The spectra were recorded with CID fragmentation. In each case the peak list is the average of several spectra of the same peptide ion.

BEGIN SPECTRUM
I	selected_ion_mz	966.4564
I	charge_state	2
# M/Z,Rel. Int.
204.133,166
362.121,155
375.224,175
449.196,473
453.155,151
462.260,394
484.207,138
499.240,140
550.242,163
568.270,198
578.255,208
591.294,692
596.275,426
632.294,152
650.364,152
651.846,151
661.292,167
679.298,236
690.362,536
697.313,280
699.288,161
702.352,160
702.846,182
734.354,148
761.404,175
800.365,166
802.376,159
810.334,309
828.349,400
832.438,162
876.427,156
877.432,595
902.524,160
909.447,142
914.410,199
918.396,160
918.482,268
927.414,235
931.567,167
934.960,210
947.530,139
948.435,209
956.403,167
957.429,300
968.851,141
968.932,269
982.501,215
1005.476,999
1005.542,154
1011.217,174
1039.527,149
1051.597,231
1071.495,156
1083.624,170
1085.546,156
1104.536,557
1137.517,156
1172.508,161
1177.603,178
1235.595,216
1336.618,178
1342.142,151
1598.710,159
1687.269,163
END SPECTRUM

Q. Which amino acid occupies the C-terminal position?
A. Residue: arginine (R).

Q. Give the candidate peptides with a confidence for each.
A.
#1 FSVDFTMVEDAVESLSR	0.99

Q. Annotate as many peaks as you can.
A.
ion	m/z
y3	375.224
b4	449.196
y4	462.260
b5-H2O	578.255
y5	591.294
b6-H2O	679.298
y6	690.362
b6	697.313
y7	761.404
b7-H2O	810.334
b7	828.349
y8	876.427
b8	927.414
p-H2O^2+	957.429
y9	1005.476
y10	1104.536
y12	1336.618
y14	1598.710

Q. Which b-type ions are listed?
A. b4, b6, b7 and b8.

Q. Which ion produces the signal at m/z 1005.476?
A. The ion observed at m/z 1005.476 is y9. It represents the last 9 residues (EDAVESLSR), charge 1+.

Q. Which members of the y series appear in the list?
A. y3, y4, y5, y6, y7, y8, y9, y10, y12 and y14.